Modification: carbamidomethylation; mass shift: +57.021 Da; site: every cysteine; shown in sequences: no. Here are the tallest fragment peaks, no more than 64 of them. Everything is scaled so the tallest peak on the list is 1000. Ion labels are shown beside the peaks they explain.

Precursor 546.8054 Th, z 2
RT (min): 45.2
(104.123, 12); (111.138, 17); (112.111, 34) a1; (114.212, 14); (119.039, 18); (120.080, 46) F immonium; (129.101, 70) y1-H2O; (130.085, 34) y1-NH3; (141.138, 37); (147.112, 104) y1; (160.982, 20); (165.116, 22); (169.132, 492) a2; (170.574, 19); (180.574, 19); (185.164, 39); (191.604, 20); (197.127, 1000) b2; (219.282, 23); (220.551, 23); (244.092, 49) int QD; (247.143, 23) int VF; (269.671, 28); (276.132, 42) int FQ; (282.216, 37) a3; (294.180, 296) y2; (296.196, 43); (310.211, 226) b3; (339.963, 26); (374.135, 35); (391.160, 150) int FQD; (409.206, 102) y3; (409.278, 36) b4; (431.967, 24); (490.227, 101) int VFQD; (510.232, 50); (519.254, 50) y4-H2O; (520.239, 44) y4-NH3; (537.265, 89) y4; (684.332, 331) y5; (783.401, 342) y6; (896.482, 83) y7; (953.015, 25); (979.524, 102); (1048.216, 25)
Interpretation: (+26.02)-IGIVFQDFK
Assignment confidence: 0.70
Precursor neutral mass: 1091.596 Da

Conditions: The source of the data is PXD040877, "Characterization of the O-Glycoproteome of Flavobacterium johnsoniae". Taxon: Flavobacterium johnsoniae UW101. The proteins were cleaved with trypsin. Acquisition was done on Orbitrap Fusion Lumos.